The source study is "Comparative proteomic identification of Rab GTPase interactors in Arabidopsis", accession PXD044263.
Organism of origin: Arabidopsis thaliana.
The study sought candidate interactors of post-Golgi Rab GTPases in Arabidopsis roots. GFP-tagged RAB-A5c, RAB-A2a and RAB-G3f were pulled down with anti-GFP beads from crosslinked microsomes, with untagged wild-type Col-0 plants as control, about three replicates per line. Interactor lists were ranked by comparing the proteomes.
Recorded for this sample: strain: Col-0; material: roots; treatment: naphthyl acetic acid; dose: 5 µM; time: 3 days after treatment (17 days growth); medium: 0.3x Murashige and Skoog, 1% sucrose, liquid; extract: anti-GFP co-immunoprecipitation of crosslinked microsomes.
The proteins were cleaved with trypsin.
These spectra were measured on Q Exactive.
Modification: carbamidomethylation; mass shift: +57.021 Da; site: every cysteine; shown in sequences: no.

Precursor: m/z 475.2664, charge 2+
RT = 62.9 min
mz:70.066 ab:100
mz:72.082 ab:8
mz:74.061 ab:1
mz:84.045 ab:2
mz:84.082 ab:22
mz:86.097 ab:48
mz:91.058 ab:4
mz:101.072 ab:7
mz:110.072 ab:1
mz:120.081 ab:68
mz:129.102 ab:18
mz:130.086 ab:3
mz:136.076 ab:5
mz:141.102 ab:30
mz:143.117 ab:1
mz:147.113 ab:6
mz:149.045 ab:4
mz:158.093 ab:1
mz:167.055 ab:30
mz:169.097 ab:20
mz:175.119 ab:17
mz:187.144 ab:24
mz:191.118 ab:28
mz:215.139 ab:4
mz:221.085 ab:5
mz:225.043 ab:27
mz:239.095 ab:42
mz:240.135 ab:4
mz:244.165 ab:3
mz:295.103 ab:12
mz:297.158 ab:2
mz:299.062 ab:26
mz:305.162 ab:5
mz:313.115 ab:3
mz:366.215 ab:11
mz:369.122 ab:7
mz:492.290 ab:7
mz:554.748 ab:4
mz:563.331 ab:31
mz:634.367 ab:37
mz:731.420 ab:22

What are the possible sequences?
AFPAAGIFR, firm, 99%

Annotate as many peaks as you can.
  70.07 imm(P)
  86.10 imm(L/I)
  120.08 imm(F)
  141.10 internal PA-CO
  158.09 y1-NH3
  169.10 internal PA
  175.12 y1
  191.12 a2
  240.14 internal PAA
  297.16 internal PAAG
  305.16 y2-NH3
  366.22 y7 2+
  492.29 y4
  563.33 y5
  634.37 y6
  731.42 y7

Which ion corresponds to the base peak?
The peak at m/z 70.066 is assigned to imm(P), which represents the immonium ion of proline.